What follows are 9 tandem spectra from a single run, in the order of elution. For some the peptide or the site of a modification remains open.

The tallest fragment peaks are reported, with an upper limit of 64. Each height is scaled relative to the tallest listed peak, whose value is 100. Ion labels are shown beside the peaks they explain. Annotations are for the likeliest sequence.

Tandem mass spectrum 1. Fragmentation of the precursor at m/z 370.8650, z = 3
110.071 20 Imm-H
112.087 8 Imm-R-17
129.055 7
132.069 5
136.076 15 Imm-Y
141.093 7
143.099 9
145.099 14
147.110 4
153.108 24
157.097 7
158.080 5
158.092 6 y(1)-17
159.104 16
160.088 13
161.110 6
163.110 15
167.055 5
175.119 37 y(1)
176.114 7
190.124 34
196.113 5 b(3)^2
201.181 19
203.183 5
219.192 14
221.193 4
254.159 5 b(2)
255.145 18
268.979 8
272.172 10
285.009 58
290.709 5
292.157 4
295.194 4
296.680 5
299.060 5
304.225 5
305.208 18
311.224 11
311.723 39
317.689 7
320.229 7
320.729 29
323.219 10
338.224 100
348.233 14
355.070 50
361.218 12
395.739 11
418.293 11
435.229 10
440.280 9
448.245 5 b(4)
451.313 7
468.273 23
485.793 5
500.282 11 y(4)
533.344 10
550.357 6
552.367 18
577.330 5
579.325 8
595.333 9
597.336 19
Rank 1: RPHGYPLDR
Confidence in the match: 0.55

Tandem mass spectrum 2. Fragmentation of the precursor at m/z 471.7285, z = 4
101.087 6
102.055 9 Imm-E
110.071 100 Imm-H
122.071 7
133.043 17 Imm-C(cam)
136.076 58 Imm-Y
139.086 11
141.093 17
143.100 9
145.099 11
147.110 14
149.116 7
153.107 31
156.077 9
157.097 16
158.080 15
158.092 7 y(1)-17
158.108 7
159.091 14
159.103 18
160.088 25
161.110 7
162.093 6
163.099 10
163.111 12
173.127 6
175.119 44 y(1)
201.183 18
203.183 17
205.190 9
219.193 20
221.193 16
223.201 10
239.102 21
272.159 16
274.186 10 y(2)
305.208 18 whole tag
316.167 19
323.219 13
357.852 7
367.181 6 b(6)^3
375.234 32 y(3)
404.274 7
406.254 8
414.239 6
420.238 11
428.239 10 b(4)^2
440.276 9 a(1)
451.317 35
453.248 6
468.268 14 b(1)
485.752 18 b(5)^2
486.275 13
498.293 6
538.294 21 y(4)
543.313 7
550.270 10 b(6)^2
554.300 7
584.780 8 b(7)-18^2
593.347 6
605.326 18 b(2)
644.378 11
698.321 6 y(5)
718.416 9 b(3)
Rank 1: [iTRAQ8plex]-YHIHDESC[Carbamidomethyl]YTVR
Confidence in the match: 0.99
Mods: an iTRAQ 8-plex tag on the N-terminus and carbamidomethylation on C8

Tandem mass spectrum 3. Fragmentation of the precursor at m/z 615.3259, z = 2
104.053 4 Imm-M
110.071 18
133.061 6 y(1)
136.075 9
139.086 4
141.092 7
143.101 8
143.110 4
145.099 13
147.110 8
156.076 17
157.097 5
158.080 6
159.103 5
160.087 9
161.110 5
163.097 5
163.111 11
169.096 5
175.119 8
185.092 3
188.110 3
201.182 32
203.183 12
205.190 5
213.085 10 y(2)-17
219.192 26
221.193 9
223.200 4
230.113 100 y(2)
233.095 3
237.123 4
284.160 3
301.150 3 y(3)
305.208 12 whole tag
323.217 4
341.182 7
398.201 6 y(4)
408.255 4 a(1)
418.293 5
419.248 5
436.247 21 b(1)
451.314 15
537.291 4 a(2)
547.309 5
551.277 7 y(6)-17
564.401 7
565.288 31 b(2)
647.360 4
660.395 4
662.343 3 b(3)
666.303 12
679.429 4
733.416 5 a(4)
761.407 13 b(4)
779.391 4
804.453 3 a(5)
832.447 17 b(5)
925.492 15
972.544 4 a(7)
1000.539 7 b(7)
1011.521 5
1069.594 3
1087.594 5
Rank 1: [iTRAQ8plex]-MEPVAPAPN
Confidence in the match: 0.99
Mods: an iTRAQ 8-plex tag on the N-terminus | Source protein: Putative chondroadherin-like protein (C7M84_004348, A0A423TKQ5)

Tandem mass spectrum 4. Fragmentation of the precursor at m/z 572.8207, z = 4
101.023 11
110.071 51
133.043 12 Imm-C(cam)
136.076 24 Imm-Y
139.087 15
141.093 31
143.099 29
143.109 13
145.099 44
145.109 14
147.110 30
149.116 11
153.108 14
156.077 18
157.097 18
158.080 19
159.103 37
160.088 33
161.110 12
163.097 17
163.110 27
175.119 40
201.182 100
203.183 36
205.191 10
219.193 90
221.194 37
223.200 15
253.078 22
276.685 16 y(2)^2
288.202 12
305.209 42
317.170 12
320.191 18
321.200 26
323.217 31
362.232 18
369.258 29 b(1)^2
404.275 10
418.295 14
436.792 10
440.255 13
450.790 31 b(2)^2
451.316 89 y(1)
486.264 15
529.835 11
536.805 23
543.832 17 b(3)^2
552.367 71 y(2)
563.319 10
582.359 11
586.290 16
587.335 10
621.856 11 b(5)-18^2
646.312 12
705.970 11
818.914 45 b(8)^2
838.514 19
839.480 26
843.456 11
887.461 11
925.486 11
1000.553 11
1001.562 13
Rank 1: [iTRAQ8plex]-K[iTRAQ8plex]YWSSTC[Carbamidomethyl]DVTK[iTRAQ8plex] picked at isotope +1
Confidence in the match: 0.99
Mods: an iTRAQ 8-plex tag on the N-terminus, an iTRAQ 8-plex tag on K1, carbamidomethylation on C7 and an iTRAQ 8-plex tag on K11 | Source protein: C-type lectin domain-containing protein (C7M84_010044, A0A3R7SR94)

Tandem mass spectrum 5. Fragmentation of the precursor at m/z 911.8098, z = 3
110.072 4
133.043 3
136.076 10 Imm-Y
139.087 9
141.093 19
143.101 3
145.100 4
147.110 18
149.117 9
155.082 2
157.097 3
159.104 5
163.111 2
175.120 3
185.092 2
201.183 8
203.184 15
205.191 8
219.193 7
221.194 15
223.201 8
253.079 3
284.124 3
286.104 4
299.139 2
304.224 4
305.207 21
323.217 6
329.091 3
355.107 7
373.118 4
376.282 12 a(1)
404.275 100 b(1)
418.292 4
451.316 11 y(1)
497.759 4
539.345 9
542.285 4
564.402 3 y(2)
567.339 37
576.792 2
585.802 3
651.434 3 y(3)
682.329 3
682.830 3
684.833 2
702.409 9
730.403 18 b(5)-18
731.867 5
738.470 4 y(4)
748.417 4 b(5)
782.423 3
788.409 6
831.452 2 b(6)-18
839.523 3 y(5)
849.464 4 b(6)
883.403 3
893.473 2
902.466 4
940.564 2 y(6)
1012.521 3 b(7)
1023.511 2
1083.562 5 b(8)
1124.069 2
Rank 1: [iTRAQ8plex]-VTADGTYASQSAFSTTTSSLK[iTRAQ8plex] picked at isotope +2
Confidence in the match: 0.80
Could also be: [iTRAQ8plex]-VTADGTYASQ[Deamidated]SAFSTTTSSLK[iTRAQ8plex] picked at isotope +1 (0.15)
A deamidated peptide is hard to tell from a heavier isotope of the unmodified one.
Source protein: Coatomer subunit beta (C7M84_009834, A0A3R7PHF2)

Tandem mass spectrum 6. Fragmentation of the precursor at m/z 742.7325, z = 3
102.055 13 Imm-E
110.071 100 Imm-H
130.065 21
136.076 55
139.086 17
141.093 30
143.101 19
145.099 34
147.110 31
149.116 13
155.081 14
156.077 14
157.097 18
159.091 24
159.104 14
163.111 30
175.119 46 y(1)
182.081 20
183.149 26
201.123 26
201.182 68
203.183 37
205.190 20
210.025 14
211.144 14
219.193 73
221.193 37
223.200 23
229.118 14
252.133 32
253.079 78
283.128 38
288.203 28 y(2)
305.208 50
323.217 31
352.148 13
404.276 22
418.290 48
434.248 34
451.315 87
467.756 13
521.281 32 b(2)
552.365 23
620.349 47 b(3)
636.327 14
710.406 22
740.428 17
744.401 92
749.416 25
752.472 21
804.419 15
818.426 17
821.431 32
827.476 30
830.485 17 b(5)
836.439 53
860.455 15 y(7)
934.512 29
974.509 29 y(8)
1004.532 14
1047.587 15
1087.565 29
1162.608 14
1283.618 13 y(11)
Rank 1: [iTRAQ8plex]-SEVPLIDGHNDLVMNIR
Confidence in the match: 0.80

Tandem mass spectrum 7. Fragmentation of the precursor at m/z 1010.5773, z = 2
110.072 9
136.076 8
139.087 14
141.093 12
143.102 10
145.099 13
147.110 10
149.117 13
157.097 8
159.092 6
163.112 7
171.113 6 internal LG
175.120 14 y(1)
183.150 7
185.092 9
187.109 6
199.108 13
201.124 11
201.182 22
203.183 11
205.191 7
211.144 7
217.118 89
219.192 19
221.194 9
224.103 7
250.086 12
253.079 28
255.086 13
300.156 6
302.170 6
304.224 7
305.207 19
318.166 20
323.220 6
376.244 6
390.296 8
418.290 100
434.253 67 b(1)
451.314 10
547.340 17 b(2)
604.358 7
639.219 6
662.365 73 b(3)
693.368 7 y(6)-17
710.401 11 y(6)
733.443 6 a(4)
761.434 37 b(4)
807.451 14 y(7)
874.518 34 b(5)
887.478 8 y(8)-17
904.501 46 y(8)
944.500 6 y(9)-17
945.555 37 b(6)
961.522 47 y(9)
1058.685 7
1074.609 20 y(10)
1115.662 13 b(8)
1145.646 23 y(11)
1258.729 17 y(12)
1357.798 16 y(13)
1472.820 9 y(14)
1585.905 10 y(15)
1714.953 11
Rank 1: [iTRAQ8plex]-EIDVLALGPPPPQNVR picked at isotope +1
Confidence in the match: 0.99
Mods: an iTRAQ 8-plex tag on the N-terminus | Source protein: protein-tyrosine-phosphatase (C7M84_002575, A0A423TQH5)

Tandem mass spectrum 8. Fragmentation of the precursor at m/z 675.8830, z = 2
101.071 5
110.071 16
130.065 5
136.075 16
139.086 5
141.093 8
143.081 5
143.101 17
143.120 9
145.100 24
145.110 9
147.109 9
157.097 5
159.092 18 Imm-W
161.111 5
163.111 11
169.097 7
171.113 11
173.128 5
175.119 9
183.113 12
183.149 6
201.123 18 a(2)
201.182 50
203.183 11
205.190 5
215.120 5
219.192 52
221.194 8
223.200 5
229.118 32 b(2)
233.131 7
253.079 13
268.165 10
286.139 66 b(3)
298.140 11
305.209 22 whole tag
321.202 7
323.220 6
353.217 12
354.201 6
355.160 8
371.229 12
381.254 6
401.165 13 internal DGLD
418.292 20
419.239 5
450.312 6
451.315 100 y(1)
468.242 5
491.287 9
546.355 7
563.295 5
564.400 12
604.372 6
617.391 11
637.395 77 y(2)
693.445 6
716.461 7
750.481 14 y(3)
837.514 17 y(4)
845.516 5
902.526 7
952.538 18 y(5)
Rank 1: LDGLDSLWK[iTRAQ8plex]
Confidence in the match: 0.99
Mods: an iTRAQ 8-plex tag on K9

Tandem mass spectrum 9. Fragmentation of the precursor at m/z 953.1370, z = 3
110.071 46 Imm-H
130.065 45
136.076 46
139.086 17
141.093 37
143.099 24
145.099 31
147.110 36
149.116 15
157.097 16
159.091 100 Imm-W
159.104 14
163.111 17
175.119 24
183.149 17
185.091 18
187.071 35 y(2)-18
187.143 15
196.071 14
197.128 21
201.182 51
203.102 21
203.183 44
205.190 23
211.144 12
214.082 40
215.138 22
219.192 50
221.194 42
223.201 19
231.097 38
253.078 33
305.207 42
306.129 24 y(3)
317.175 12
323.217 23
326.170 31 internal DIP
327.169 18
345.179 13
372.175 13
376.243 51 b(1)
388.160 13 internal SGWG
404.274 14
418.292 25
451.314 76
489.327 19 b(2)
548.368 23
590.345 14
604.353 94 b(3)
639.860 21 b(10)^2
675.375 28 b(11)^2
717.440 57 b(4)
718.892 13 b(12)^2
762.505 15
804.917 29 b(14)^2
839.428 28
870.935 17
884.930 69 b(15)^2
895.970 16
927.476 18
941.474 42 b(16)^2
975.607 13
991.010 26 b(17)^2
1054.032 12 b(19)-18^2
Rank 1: [iTRAQ8plex]-AIDIPAQGHAASGDC[Carbamidomethyl]IVSGWGALTEG
Confidence in the match: 0.90
Mods: an iTRAQ 8-plex tag on the N-terminus and carbamidomethylation on C15

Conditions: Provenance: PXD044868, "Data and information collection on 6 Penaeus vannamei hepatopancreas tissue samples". This sample is of Penaeus vannamei origin. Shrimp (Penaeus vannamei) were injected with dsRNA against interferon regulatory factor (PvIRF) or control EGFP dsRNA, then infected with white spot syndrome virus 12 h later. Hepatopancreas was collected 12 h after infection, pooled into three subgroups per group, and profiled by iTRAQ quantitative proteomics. enzyme=trypsin. Source instrument: Q Exactive HF.